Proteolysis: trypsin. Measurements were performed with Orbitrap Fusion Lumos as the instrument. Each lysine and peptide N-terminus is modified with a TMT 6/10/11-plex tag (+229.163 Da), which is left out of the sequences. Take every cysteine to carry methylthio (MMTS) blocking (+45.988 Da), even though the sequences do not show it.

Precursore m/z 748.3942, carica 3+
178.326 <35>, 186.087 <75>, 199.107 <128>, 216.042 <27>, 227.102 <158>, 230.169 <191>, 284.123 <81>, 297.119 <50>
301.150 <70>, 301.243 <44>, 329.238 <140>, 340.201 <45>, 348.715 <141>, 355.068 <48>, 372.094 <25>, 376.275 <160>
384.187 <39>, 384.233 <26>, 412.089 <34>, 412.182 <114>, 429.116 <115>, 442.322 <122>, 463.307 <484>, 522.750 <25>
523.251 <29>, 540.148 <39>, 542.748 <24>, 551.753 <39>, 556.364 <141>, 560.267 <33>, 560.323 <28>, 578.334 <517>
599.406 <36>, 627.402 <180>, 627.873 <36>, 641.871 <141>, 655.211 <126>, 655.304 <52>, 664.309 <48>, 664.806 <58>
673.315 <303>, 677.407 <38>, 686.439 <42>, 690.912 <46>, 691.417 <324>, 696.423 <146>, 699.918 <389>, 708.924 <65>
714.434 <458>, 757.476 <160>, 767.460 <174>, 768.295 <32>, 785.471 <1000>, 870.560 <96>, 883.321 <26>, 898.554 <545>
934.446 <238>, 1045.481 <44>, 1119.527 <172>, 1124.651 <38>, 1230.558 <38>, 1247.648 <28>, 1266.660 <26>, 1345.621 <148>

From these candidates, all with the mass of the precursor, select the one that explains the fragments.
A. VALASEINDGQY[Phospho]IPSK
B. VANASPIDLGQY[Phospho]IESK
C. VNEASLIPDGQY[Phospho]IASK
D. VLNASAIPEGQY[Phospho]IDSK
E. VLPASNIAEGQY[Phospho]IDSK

Candidate D. Matched b and y ions per candidate: 3 for A, 3 for B, 3 for C, 17 for D and 10 for E.

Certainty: confident
Fragment annotation: y1 376.275, y2 463.307, y3 578.334, y4 691.417, y5 934.446, y7 1119.527, y7²⁺ 560.267, y9 1345.621, y9²⁺ 673.315, b1 329.238, b2 442.322, b3 556.364, b4 627.402, b5 714.434, b6 785.471, b7 898.554, b9 1124.651, y3-H2O 560.323, y6-NH3 1045.481, y6-H2O²⁺ 522.750, y7-NH3²⁺ 551.753, y8-H2O 1230.558, y9-H2O²⁺ 664.309, y9-NH3²⁺ 664.806, b5-H2O 696.423, b6-H2O 767.460, a1 301.243, a4 599.406, a5 686.439, a6 757.476, a7 870.560, int NA 186.087, int PE-CO 199.107, int PE 227.102, int PEG 284.123, int QY[Phospho] 372.094, int PEGQ 412.182, int GQY[Phospho] 429.116, int PEGQY[Phospho] 655.211, int PEGQY[Phospho]I 768.295, immonium Y(ph) 216.042, whole tag 230.169, y6-H2O²⁺+i 523.251